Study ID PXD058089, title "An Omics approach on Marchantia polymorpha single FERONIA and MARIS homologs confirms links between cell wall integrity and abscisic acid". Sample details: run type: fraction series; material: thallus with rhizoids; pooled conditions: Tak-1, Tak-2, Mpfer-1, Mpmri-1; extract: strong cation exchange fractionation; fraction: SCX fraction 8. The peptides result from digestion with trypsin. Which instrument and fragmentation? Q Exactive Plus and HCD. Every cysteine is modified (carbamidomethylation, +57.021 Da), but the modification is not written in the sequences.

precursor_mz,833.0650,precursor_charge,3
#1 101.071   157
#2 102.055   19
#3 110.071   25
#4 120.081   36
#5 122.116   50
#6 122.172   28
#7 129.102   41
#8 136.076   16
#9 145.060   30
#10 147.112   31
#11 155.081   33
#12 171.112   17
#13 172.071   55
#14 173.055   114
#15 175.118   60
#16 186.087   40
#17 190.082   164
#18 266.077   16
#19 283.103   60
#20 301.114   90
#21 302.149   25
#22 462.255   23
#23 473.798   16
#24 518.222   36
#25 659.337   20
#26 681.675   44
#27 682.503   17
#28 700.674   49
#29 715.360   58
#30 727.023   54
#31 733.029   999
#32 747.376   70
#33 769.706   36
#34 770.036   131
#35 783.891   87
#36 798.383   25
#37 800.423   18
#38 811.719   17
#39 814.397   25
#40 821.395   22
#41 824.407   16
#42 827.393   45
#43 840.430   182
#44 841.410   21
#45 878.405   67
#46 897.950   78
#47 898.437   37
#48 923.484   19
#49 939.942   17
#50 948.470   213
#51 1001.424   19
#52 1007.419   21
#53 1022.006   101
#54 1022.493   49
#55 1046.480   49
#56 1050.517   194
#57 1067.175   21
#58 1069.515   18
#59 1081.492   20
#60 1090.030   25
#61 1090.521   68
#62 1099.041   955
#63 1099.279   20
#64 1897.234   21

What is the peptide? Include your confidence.
DGQPGFTDLHNLRPSDANVNSSR 0.99

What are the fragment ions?
imm. Q (101.071), imm. H (110.071), imm. F (120.081), a2 (145.060), internal-PG (155.081), b2 (173.055), y1 (175.118), internal-GQ (186.087), b3-H2O (283.103), b3 (301.114), internal-PGF (302.149), internal-PGFTD (518.222), y13++ (715.360), y20+++ (733.029), y7 (747.376), y14++ (783.891), p-NH3+++ (827.393), y15++ (840.430), y16++ (897.950), y17++ (948.470), y18++ (1022.006), y10 (1046.480), y19++ (1050.517), y20-H2O++ (1090.030), y20-NH3++ (1090.521), y20++ (1099.041)